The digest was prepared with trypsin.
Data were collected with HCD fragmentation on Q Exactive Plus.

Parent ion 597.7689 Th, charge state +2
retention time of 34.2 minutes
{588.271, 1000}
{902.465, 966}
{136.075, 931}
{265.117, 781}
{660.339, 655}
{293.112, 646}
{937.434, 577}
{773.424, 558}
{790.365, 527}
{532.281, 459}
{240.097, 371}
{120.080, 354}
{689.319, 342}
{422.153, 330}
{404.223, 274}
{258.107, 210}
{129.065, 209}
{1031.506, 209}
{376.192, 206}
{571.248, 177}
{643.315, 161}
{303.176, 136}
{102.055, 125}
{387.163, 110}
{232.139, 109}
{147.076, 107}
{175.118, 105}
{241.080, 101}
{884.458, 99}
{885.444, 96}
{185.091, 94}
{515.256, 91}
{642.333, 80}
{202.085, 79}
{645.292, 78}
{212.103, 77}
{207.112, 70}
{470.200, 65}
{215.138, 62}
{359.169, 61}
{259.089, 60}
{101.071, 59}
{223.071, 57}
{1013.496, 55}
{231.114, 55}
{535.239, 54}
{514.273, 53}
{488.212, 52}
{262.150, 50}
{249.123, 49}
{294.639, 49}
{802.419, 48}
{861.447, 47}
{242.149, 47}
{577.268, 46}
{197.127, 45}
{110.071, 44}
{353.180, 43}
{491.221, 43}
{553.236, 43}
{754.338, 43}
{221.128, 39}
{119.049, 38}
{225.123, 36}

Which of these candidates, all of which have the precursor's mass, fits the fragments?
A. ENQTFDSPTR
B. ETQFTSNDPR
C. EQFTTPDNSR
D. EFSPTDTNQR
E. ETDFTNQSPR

The answer is C, EQFTTPDNSR.

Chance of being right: 90%
Identified fragments:
588.271	y5
937.434	y8
790.365	y7
240.097	b2-H2O
120.080	imm(F)
689.319	y6
258.107	b2
376.192	y3
571.248	y5-NH3
102.055	a1
387.163	b3-H2O
175.118	y1
241.080	b2-NH3
359.169	y3-NH3
101.071	imm(Q)
488.212	b4-H2O
262.150	y2
294.639	y5++
491.221	y4